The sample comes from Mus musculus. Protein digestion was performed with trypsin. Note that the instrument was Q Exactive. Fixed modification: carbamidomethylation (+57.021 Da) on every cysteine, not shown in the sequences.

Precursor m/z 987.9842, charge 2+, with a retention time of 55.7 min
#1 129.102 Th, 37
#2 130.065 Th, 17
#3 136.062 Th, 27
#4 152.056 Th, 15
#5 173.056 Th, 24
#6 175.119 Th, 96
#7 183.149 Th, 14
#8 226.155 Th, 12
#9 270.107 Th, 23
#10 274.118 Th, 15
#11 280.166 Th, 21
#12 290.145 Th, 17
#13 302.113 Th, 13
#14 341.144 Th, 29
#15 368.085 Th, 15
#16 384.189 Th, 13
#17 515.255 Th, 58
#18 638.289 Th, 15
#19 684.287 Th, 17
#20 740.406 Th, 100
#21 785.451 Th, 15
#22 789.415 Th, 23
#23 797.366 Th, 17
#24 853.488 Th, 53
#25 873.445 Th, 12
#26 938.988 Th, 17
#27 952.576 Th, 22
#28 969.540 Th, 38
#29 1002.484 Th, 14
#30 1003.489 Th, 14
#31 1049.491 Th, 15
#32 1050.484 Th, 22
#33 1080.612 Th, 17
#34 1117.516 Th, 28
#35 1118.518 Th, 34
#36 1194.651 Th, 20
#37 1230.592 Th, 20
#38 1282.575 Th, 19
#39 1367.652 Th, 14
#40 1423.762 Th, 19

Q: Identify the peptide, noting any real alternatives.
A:
- S[+79.9663]EAALDDLQVLPKPQDR, 0.99

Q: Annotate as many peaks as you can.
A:
175.119,y1
226.155,int PK
270.107,b3-H3PO4
290.145,y2
341.144,b4-H3PO4
368.085,b3
515.255,y4
684.287,b7-H3PO4
740.406,y6
797.366,b8-H3PO4
853.488,y7
938.988,p-H3PO4++
1080.612,y9
1423.762,y12

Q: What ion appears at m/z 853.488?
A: m/z 853.488 is labelled y7, which refers to the last 7 residues (LPKPQDR), charge 1+.

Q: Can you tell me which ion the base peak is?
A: The ion at m/z 740.406 is y6, corresponding to the last 6 residues (PKPQDR), charge 1+.

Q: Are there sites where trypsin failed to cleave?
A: It has none.